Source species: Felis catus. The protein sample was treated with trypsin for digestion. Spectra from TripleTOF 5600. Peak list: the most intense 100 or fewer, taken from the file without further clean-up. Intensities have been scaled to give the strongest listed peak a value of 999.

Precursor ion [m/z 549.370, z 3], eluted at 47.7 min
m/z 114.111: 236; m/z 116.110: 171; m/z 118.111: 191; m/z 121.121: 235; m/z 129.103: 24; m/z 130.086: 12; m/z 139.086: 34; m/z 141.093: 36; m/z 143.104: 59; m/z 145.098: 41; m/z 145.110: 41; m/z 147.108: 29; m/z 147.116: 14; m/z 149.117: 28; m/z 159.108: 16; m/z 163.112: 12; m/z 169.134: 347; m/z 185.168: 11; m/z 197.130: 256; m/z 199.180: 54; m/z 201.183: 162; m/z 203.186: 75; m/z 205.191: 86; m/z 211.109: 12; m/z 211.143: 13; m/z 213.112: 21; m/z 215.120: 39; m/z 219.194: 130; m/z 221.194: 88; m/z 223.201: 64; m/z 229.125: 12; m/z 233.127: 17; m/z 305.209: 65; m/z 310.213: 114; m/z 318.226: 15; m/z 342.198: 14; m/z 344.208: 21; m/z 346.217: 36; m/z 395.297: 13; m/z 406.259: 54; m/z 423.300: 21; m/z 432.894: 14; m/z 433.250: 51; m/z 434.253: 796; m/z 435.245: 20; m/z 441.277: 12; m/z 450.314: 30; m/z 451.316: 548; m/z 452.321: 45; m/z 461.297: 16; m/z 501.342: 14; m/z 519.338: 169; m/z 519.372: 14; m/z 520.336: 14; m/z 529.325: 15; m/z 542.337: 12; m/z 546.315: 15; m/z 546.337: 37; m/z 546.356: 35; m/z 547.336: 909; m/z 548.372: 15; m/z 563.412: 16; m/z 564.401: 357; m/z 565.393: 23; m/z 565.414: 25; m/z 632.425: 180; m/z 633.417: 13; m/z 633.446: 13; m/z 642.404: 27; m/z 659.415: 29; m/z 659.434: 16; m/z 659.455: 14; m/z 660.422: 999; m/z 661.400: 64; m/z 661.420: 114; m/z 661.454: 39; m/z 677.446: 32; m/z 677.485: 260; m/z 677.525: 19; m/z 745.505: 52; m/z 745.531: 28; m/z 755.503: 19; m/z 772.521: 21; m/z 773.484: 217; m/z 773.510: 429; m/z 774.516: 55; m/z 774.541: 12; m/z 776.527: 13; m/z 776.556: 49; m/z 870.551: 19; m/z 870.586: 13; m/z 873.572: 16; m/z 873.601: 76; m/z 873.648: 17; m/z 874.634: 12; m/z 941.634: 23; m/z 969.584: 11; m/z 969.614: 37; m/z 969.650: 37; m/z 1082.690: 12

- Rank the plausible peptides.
  (+304.21)-ELLLPVLIK(+304.21)
Estimated confidence: confident

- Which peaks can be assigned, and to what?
  y1 = 451.32, y2 = 564.40, y3 = 677.49, y4 = 776.56, y5 = 873.60, b1 = 434.25, b2 = 547.34, b3 = 660.42, b4 = 773.51, b5 = 870.55, b6 = 969.61, y6-NH3 = 969.65, b2-H2O = 529.33, b3-H2O = 642.40, b4-H2O = 755.50, a1 = 406.26, a2 = 519.34, a3 = 632.43, a4 = 745.51, a6 = 941.63, int(PV-CO) = 169.13, int(PV) = 197.13, int(LP) = 211.14, int(LPV) = 310.21, cleaved tag = 305.21, tag reporter = 114.11, tag reporter = 116.11, tag reporter = 118.11, tag reporter = 121.12, y1 13C = 452.32, a2 13C = 520.34, b3 13C = 661.42, b4 13C = 774.52

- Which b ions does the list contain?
  b1, b2, b3, b4, b5 and b6.